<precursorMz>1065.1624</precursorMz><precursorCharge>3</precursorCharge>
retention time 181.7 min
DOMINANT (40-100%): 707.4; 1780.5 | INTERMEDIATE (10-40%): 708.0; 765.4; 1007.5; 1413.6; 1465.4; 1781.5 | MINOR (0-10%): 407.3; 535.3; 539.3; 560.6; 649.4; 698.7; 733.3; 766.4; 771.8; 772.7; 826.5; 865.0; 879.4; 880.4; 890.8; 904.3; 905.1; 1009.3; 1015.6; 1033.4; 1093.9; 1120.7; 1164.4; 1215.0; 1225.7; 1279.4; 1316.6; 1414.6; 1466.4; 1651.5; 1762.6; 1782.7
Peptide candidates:
* (tmt)-EDWDEEMDGEWEPPVIQNPEYK(tmt): 99%
PTMs: a TMT 6/10/11-plex tag on the N-terminus and a TMT 6/10/11-plex tag on K22 | Formula: C137[13C]8H207N29[15N]2O48S | Error: +0.4 ppm | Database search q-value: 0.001 | Protein match: Calreticulin (CALR, P27797) | Protein positions: 251-272 | Species: Homo sapiens | Observed mass: 3192.465 Da | Specificity: one end was not made by the enzyme
Fragment matches:
- 707.4: y10^2+
- 1780.5: b12
- 1413.6: y10
- 765.4: y4
- 1781.5: b12 M+1
- 1465.4: b10
- 1007.5: y6
- 879.4: y5
- 1120.7: y7
- 1651.5: b11
- 826.5: b11^2+
- 865.0: y12^2+
- 1215.0: b18^2+
- 1164.4: b7
- 1414.6: y10 M+1
- 1033.4: b6
- 771.8: y11^2+
- 1316.6: y9
- 1279.4: b8
- 1015.6: y15^2+
- 766.4: y4 M+1
- 539.3: y2
- 560.6: y7^2+
- 904.3: b5
- 733.3: b10^2+
- 1466.4: b10 M+1
- 1093.9: b16^2+
- 880.4: y5 M+1
- 1762.6: b12-H2O

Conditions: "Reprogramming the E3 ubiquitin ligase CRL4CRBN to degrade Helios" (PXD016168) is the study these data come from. The biological source of the sample is Homo sapiens. The sample: run type: fraction series; strain: Jurkat; material: cells; health: T-cell acute lymphoblastic leukemia cell line; time: 4 hours; tmt channels: vehicle (DMSO) x3, ALV1 1 µM, ALV2 1 µM; fraction: 4. Enzyme: trypsin. How were the spectra acquired? On Orbitrap Fusion Lumos, using CID. Fragments were measured at unit resolution, so match them within 0.5 m/z.